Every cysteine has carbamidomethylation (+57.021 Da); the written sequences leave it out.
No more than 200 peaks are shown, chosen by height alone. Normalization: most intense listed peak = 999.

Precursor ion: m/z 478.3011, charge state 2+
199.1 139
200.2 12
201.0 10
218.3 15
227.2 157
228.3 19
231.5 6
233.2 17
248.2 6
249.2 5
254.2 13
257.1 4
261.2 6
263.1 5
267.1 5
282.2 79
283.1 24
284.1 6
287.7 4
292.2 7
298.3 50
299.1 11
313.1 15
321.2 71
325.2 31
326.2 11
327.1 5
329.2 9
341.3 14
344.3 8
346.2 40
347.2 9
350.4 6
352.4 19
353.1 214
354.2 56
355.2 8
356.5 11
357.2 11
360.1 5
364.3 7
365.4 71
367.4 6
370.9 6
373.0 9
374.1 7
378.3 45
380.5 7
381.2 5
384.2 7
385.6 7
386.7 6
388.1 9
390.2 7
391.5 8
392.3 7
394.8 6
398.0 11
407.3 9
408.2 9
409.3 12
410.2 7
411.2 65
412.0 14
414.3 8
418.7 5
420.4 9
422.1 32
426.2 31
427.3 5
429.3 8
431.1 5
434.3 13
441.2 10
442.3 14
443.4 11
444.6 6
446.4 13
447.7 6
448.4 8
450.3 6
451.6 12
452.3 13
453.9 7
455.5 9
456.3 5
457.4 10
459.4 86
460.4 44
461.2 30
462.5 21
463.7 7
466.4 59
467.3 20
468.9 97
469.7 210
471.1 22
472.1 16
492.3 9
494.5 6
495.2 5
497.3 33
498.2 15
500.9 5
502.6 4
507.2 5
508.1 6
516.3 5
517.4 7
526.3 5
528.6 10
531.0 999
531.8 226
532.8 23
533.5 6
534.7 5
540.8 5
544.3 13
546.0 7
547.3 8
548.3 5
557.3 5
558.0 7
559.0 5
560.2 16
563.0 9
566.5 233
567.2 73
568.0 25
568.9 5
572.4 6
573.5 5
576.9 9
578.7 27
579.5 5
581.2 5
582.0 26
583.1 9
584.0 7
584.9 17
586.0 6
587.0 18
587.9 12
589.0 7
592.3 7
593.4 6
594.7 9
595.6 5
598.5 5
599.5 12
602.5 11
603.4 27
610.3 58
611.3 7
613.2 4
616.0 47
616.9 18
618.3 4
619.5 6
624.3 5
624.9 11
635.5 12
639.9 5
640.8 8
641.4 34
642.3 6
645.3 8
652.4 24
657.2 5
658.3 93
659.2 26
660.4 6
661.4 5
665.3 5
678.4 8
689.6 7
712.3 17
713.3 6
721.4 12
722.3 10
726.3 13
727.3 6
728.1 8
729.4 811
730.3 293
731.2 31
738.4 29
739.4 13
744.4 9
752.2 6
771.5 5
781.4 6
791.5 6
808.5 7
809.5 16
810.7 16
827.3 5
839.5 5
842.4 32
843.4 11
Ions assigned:
346.2  y3
459.4  y4
658.3  y6
729.4  y7
842.4  y8
227.2  b2
298.3  b3
426.2  b4
497.3  b5
610.3  b6
738.4  b7
199.1  a2
427.3  b4 M+1
498.2  b5 M+1
611.3  b6 M+1
659.2  y6 M+1
730.3  y7 M+1
739.4  b7 M+1
843.4  y8 M+1
Call: IIAQALQAK
Certainty: 99%
Modifications: none | Elemental formula: C43H78N12O12 | Theoretical neutral mass: 954.5862 Da | Share of listed intensity explained: 31% | Cleavages seen: 7 of 8 | Stretches of unproven order: A8-K9

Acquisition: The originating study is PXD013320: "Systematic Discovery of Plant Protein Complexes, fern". Material from Ceratopteris richardii was analysed. Digestion protease: trypsin. Run on Orbitrap Fusion. Low-resolution MS/MS; allow 0.5 m/z on fragment masses.